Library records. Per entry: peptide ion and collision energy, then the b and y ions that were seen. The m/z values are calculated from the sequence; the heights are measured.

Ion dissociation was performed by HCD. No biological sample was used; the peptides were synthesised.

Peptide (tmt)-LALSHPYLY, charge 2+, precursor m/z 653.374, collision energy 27
295.17 7.0 = y_2;
343.25 2.0 = b_1;
376.24 43.0 = b_5(2+);
414.29 3.0 = b_2;
424.76 13.0 = b_6(2+);
458.23 2.0 = y_3;
506.29 100.0 = b_7(2+);
527.38 7.0 = b_3;
555.28 35.0 = y_4;
562.84 78.0 = b_8(2+);
614.41 25.0 = b_4;
751.47 52.0 = b_5

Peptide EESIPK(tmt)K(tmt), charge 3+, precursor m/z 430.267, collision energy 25
259.09 2.0 = b_2;
346.12 2.0 = b_3;
367.27 2.0 = y_2(2+);
376.28 5.0 = y_1;
415.80 100.0 = y_3(2+);
472.34 2.0 = y_4(2+);
515.85 19.0 = y_5(2+);
580.38 1.0 = y_6(2+)

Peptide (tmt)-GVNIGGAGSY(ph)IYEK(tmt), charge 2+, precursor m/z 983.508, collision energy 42
287.19 54.0 = b_1;
376.28 89.0 = y_1;
386.26 46.0 = b_2;
500.30 100.0 = b_3;
505.32 27.0 = y_2;
613.39 25.0 = b_4;
668.38 39.0 = y_3;
670.41 25.0 = b_5;
727.43 27.0 = b_6;
781.47 12.0 = y_4;
798.47 16.0 = b_7;
855.49 11.0 = b_8;
942.52 13.0 = b_9;
1168.55 8.0 = y_7

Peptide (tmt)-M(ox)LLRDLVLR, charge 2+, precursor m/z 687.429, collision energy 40
175.12 100.0 = y_1;
288.20 8.0 = y_2;
377.21 2.0 = b_1;
387.27 3.0 = y_3;
437.75 2.0 = b_5(2+);
442.79 3.0 = y_7(2+);
499.33 10.0 = y_8(2+);
500.36 61.0 = y_4;
615.38 17.0 = y_5;
771.48 2.0 = y_6;
874.50 4.0 = b_5;
997.65 7.0 = y_8;
1086.65 1.0 = b_7;
1199.74 3.0 = b_8

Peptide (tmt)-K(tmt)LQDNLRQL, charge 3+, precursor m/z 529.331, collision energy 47
132.10 9.0 = y_1;
260.16 5.0 = y_2;
294.22 23.0 = b_1(2+);
350.76 18.0 = b_2(2+);
414.79 17.0 = b_3(2+);
416.26 12.0 = y_3;
472.30 100.0 = b_4(2+);
529.32 81.0 = b_5(2+);
585.87 22.0 = b_6(2+);
587.43 4.0 = b_1;
643.39 43.0 = y_5;
758.42 10.0 = y_6;
886.47 12.0 = y_7;
999.56 11.0 = y_8;
1057.64 3.0 = b_5

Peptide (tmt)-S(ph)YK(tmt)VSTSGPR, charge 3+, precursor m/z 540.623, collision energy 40
175.12 100.0 = y_1;
272.17 42.0 = y_2;
329.19 21.0 = y_3;
397.17 33.0 = b_1;
416.23 28.0 = y_4;
459.25 32.0 = b_3(2+);
508.78 24.0 = b_4(2+);
517.27 26.0 = y_5;
530.82 30.0 = y_8(2+);
604.30 52.0 = y_6;
612.35 88.0 = y_9(2+);
703.37 37.0 = y_7

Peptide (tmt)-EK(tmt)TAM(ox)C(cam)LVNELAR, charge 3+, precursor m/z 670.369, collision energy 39
175.12 100.0 = y_1;
246.16 13.3 = y_2;
358.74 20.0 = b_2(2+);
359.24 46.7 = y_3;
409.26 40.0 = b_3(2+);
444.78 60.0 = b_4(2+);
488.28 6.7 = y_4;
518.30 13.3 = b_5(2+);
598.31 33.3 = b_6(2+);
602.33 40.0 = y_5;
654.86 26.7 = b_7(2+);
701.39 40.0 = y_6;
704.39 13.3 = b_8(2+);
761.41 13.3 = b_9(2+);
814.48 33.3 = y_7;
825.93 13.3 = b_10(2+);
974.51 20.0 = y_8

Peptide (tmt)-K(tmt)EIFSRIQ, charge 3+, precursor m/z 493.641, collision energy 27
147.08 40.0 = y_1;
294.22 40.0 = b_1(2+);
358.74 100.0 = b_2(2+);
415.28 60.0 = b_3(2+);
488.82 40.0 = b_4(2+);
650.36 40.0 = y_5;
763.45 40.0 = y_6

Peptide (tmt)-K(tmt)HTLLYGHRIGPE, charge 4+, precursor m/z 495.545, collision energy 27
148.06 17.0 = y_1;
245.11 18.0 = y_2;
275.85 9.0 = b_3(3+);
294.22 4.0 = b_1(2+);
302.13 12.0 = y_3;
313.54 22.0 = b_4(3+);
351.24 16.0 = b_5(3+);
354.69 34.0 = y_6(2+);
362.75 12.0 = b_2(2+);
383.20 17.0 = y_7(2+);
413.27 36.0 = b_3(2+);
424.60 5.0 = b_7(3+);
464.74 27.0 = y_8(2+);
469.81 100.0 = b_4(2+);
521.28 15.0 = y_9(2+);
522.32 46.0 = b_9(3+);
526.36 94.0 = b_5(2+);
560.02 14.0 = b_10(3+);
571.32 22.0 = y_5;
579.02 83.0 = b_11(3+);
607.89 13.0 = b_6(2+);
611.37 5.0 = b_12(3+);
628.34 6.0 = y_11(2+);
636.40 30.0 = b_7(2+);
708.38 21.0 = y_6;
765.40 47.0 = y_7;
928.46 23.0 = y_8;
1041.55 4.0 = y_9

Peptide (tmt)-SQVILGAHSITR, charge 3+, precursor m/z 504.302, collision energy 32
175.12 8.0 = y_1;
276.17 4.0 = y_2;
307.17 33.0 = y_5(2+);
317.20 2.0 = b_1;
342.69 8.0 = y_6(2+);
371.20 21.0 = y_7(2+);
389.25 9.0 = y_3;
427.75 20.0 = y_8(2+);
445.26 43.0 = b_2;
476.28 46.0 = y_4;
484.29 4.0 = y_9(2+);
518.31 6.0 = b_8(2+);
544.33 100.0 = b_3;
561.83 5.0 = b_9(2+);
613.34 32.0 = y_5;
618.37 1.0 = b_10(2+);
657.41 63.0 = b_4;
684.38 12.0 = y_6;
741.40 75.0 = y_7;
770.50 12.0 = b_5;
827.52 18.0 = b_6;
854.48 51.0 = y_8;
898.56 21.0 = b_7;
967.57 7.0 = y_9

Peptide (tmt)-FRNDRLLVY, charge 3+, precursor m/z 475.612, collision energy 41
182.08 48.7 = y_1;
267.17 17.9 = b_2(2+);
281.15 10.3 = y_2;
324.19 10.3 = b_3(2+);
377.24 15.4 = b_1;
381.71 100.0 = b_4(2+);
459.76 30.8 = b_5(2+);
516.30 23.1 = b_6(2+);
572.84 7.7 = b_7(2+);
663.42 15.4 = y_5;
762.41 35.9 = b_4;
778.45 5.1 = y_6;
892.49 10.3 = y_7

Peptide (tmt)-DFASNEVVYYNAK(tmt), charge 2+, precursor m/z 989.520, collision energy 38
345.20 100.0 = b_1;
376.28 54.0 = y_1;
447.31 29.0 = y_2;
492.27 47.0 = b_2;
561.36 28.0 = y_3;
563.30 41.0 = b_3;
650.33 20.0 = b_4;
724.42 19.0 = y_4;
764.38 34.0 = b_5;
887.48 20.0 = y_5;
893.42 71.0 = b_6;
986.55 10.0 = y_6;
992.49 40.0 = b_7;
1085.62 3.0 = y_7;
1091.56 17.0 = b_8;
1254.62 6.0 = b_9

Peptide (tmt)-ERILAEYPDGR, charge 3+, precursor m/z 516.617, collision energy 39
175.12 16.0 = y_1;
222.61 5.0 = y_4(2+);
232.14 100.0 = y_2;
258.16 13.0 = b_2(2+);
314.70 1.0 = b_3(2+);
347.17 3.0 = y_3;
359.21 3.0 = b_1;
371.24 4.0 = b_4(2+);
406.76 5.0 = b_5(2+);
444.22 16.0 = y_4;
471.28 38.0 = b_6(2+);
515.31 2.0 = b_2;
552.82 16.0 = b_7(2+);
595.32 1.0 = y_10(2+);
601.34 3.0 = b_8(2+);
607.28 10.0 = y_5;
658.86 35.0 = b_9(2+);
687.37 3.0 = b_10(2+);
736.33 5.0 = y_6;
807.36 7.0 = y_7;
812.52 2.0 = b_5;
920.45 3.0 = y_8;
941.56 7.0 = b_6;
1033.53 2.0 = y_9;
1104.63 2.0 = b_7